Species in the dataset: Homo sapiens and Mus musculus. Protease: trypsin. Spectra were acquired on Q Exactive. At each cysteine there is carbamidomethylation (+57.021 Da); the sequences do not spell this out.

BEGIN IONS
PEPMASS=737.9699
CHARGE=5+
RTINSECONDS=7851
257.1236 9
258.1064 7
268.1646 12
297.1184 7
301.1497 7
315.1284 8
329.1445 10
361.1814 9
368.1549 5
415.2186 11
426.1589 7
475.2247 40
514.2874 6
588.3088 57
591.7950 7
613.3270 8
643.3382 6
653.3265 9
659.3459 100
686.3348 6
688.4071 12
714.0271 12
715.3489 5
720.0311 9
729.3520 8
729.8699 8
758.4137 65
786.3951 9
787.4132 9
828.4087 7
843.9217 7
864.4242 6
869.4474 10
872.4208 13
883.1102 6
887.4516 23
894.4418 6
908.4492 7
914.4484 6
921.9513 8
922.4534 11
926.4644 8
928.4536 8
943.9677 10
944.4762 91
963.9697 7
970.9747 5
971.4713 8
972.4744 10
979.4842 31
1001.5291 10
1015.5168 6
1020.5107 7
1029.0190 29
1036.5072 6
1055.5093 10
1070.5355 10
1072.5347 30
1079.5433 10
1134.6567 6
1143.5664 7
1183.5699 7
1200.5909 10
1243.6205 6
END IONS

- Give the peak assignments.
  y3 361.1814, y4 475.2247, y5 588.3088, y6 659.3459, y7 758.4137, y8 887.4516, y9 944.4762, y10 1072.5347, y11 1200.5909, y33⁵⁺ 715.3489, b4 415.2186, b5 514.2874, b8 828.4087, b15²⁺ 843.9217, b16²⁺ 908.4492, b17²⁺ 943.9677, b18²⁺ 979.4842, b18³⁺ 653.3265, b19²⁺ 1029.0190, b20²⁺ 1079.5433, b20³⁺ 720.0311, b21²⁺ 1143.5664, b22³⁺ 786.3951, b23²⁺ 1243.6205, y8-H2O 869.4474, y9-H2O 926.4644, y10-NH3 1055.5093, y11-NH3 1183.5699, y11-H2O²⁺ 591.7950, b3-H2O 268.1646, b18-NH3²⁺ 970.9747, b19-NH3²⁺ 1020.5107, b20-H2O²⁺ 1070.5355, internal QQ 257.1236, internal EQ 258.1064, internal ENA-H2O 297.1184, internal TQA 301.1497, internal ENA 315.1284, internal QAE 329.1445, b18-NH3²⁺ isotope 971.4713

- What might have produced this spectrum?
  LTAEVENAKCQNSKLEAAVTQAEQQGEVALNDAR [almost certain]